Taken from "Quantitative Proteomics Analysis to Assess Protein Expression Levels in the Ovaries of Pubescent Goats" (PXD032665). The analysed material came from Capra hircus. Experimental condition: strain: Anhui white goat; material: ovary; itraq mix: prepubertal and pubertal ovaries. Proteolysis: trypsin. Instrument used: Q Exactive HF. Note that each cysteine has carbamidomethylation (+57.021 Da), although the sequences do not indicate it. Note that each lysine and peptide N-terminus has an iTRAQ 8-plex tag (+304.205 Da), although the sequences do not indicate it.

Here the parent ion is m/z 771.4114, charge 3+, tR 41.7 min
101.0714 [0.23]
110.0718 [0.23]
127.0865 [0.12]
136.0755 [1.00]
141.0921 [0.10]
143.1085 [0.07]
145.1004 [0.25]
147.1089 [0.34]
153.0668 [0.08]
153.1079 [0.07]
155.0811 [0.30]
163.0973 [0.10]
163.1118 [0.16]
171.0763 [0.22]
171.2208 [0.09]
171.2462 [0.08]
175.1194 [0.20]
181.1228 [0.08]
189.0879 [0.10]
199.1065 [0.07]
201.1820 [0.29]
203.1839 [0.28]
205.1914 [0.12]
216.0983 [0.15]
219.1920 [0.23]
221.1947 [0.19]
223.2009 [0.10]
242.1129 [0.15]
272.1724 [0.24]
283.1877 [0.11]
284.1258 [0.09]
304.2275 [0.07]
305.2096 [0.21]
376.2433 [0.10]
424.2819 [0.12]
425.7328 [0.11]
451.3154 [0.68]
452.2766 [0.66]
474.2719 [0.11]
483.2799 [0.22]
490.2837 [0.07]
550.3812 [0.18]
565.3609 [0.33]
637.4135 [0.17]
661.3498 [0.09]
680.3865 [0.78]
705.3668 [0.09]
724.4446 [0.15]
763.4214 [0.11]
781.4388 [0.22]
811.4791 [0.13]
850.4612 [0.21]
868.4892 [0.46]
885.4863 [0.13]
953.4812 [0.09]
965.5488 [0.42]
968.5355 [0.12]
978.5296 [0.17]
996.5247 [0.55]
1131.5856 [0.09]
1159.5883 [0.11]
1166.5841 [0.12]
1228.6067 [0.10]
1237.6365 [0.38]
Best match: FLDTSQYSTPGSSSVK
Confidence: secure, 99%
Modifications: only the fixed ones | Error: -1.4 ppm | Share of listed intensity explained: 60% | Cleavages seen: 13 of 15 | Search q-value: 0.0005 | Measured neutral mass: 2311.212 Da
Annotation: 101.0714 = imm. Q, 127.0865 = internal-PG-CO, 136.0755 = imm. Y, 155.0811 = internal-PG, 199.1065 = internal-TP, 216.0983 = internal-SQ, 242.1129 = internal-PGS, 305.2096 = intact tag, 424.2819 = a1, 451.3154 = y1, 452.2766 = b1, 474.2719 = y7-H2O(2+), 483.2799 = y7(2+), 550.3812 = y2, 565.3609 = b2, 637.4135 = y3, 680.3865 = b3, 724.4446 = y4, 763.4214 = b4-H2O, 781.4388 = b4, 811.4791 = y5, 850.4612 = b5-H2O, 868.4892 = y6, 965.5488 = y7, 996.5247 = b6, 1131.5856 = a7, 1159.5883 = b7, 1228.6067 = b8-H2O